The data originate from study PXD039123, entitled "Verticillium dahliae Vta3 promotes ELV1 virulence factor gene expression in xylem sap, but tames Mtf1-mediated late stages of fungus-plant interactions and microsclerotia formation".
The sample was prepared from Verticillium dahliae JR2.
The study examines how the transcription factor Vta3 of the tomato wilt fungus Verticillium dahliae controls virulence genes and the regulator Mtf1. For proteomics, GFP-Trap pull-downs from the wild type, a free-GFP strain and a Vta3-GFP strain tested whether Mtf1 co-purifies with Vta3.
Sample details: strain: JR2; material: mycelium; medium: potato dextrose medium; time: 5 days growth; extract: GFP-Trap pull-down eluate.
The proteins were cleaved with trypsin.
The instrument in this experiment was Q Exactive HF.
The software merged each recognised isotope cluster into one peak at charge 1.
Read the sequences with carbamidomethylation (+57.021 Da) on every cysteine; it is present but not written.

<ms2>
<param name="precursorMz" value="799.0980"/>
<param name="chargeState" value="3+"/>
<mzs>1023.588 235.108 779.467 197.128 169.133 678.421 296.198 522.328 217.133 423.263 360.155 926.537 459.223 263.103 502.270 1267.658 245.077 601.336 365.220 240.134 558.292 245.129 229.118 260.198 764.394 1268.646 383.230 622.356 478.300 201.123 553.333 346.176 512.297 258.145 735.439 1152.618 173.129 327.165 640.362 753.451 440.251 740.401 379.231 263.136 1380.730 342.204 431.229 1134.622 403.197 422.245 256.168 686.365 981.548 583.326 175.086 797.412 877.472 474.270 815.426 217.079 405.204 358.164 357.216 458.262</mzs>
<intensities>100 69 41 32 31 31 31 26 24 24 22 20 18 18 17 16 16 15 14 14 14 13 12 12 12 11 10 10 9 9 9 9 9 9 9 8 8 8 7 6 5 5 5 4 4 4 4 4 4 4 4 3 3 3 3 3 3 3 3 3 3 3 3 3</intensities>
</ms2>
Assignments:
260.198: y2 +LK
423.263: y3 +Y
522.328: y4 +V
678.421: y6 +GV
779.467: y7 +T
926.537: y8 +F
1023.588: y9 +P
512.297: y9^2+
1152.618: y10 +E
1267.658: y11 +D
1380.730: y12 +L
263.103: b2 +DF
360.155: b3 +P
459.223: b4 +V
558.292: b5 +V
815.426: b8 +SIG
1134.622: y10-H2O
740.401: b7-H2O
797.412: b8-H2O
235.108: a2
431.229: a4
169.133: internal-PV-CO
173.129: internal-SI-CO
197.128: internal-PV
201.123: internal-SI
217.133: internal-FP-CO
229.118: internal-LD
240.134: internal-SIG-H2O
245.077: internal-DE
245.129: internal-FP
258.145: internal-SIG
296.198: internal-PVV
342.204: internal-LLD
346.176: internal-PFT
357.216: internal-VSIG
358.164: internal-LDE
383.230: internal-PVVS
403.197: internal-PFTG
553.333: internal-PVVSIG
601.336: internal-PFTGVV
Interpretation: DFPVVSIGSLLDEPFTGVVYLK
Certainty: very strong
Modifications: none; Explained intensity: 82%; Cleavages seen: 15 of 21; Neutral mass: 2394.272 Da